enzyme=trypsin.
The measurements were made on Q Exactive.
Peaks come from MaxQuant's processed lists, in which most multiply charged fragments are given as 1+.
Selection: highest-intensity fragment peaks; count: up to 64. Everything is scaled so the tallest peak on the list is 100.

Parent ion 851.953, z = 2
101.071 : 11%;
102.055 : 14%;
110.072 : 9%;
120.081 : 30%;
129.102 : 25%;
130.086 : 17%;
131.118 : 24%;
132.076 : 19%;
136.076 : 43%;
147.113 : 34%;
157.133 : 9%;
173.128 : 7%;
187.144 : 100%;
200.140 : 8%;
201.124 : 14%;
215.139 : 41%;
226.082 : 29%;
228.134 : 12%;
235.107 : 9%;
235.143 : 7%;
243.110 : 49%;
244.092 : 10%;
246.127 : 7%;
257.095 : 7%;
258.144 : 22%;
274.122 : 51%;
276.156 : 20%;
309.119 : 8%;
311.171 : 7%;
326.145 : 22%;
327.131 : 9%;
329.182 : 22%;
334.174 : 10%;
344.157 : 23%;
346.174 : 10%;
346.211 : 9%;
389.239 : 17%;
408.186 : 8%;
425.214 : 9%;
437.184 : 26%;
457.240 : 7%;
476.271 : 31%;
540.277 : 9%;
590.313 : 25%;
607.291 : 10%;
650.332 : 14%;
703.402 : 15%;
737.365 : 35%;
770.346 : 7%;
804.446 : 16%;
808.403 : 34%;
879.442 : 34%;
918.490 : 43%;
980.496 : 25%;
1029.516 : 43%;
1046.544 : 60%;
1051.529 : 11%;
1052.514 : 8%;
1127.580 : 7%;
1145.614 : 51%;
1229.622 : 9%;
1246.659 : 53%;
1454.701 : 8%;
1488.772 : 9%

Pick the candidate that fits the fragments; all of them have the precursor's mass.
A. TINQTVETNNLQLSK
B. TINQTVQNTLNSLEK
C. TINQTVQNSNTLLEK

Answer: B
Series b and y, matched ions: 8 for A, 15 for B and 12 for C.

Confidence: 99%
Ion assignments: immonium Q at 101.071; immonium E at 102.055; y1-H2O at 129.102; y1-NH3 at 130.086; y1 at 147.113; internal TV-CO at 173.128; a2 at 187.144; internal IN-CO at 200.140; internal TV at 201.124; b2 at 215.139; internal IN at 228.134; internal NQ at 243.110; y2-H2O at 258.144; y2 at 276.156; b3-H2O at 311.171; internal NQT-H2O at 326.145; b3 at 329.182; internal NQT at 344.157; y3 at 389.239; b4 at 457.240; y4 at 476.271; b5-H2O at 540.277; y5 at 590.313; y6 at 703.402; y7 at 804.446; y8 at 918.490; y9-NH3 at 1029.516; y9 at 1046.544; y10 at 1145.614; y11 at 1246.659; y13 at 1488.772